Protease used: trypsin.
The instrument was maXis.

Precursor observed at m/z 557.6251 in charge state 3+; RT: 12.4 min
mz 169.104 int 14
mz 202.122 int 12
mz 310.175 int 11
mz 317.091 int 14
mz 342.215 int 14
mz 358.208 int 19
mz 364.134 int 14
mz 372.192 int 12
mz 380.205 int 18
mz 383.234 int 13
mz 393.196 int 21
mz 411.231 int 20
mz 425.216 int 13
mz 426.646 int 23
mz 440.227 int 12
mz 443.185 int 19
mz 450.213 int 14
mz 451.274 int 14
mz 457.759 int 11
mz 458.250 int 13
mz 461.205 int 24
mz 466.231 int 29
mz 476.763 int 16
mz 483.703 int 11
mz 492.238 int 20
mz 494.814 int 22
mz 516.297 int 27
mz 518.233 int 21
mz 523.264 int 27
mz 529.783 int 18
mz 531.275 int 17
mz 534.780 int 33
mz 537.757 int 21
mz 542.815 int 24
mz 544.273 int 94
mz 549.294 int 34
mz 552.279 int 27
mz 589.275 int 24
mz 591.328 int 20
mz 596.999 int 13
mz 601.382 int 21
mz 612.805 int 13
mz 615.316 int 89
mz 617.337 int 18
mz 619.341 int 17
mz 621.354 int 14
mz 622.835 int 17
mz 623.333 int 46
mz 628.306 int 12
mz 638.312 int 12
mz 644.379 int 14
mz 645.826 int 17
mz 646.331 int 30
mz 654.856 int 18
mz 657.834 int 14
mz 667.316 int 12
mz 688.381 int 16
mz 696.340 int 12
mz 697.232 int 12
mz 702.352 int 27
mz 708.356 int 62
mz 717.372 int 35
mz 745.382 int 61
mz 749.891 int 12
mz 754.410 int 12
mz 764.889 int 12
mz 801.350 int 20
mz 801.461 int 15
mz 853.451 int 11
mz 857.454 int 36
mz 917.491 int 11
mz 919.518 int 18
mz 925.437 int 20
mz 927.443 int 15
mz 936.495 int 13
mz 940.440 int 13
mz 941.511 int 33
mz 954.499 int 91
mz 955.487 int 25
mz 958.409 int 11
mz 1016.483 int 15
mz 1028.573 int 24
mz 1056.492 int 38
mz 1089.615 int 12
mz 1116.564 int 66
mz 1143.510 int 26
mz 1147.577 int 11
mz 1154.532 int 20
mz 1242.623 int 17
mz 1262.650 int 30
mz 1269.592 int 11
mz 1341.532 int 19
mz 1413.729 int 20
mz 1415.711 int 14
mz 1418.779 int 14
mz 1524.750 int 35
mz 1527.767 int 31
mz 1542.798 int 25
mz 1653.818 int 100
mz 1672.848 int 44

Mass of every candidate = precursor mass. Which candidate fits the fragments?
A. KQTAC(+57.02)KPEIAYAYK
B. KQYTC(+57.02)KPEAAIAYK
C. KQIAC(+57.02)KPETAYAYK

A = KQTAC(+57.02)KPEIAYAYK. Counting the matched b and y ions gives 11 for A, 3 for B and 6 for C.

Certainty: almost certain, 99%
What each peak is: 544.273 -> y4+; 954.499 -> y8+; 615.316 -> y5+; 857.454 -> y7+; 1524.750 -> b13+; 717.372 -> b6+; 589.275 -> b5+; 411.231 -> b4-H2O+; 358.208 -> b3+; 645.826 -> b11++; 1242.623 -> y10+; 936.495 -> y8-H2O+; 612.805 -> y10-H2O++; 310.175 -> y2+